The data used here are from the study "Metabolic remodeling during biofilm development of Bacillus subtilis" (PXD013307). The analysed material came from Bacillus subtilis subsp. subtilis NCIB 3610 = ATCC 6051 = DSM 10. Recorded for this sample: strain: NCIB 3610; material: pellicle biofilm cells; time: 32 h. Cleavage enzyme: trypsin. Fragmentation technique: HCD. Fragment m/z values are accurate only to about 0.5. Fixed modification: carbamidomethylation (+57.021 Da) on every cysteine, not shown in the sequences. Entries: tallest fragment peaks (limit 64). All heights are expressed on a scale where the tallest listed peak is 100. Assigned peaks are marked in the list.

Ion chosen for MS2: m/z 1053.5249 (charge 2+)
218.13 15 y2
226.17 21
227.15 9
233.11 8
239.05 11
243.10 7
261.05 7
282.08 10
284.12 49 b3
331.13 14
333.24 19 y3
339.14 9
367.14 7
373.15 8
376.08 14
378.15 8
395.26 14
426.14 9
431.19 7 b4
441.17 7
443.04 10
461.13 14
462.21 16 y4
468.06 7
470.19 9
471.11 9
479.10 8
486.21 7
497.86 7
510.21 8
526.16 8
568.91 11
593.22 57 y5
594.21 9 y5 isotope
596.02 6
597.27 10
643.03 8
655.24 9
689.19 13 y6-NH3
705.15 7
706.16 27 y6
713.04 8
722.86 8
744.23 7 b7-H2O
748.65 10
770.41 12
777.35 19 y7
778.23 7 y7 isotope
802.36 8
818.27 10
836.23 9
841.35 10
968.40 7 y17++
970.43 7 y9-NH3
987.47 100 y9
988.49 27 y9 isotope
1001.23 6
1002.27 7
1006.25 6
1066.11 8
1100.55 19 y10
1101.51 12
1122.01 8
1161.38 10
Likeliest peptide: GLIFDDTEDLPLAIMEDAK
P(correct): 99%
Mods: none
Formula: C93H148N20O33S
Backbone bonds with an ion: 11 of 18
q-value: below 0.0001
From protein: Putative ring-cleaving dioxygenase MhqE (mhqE, O34543)
Protein's organism: Bacillus subtilis
Order not fixed by the main ion series: G1-L2, D5-D9, P11-L12, A18-K19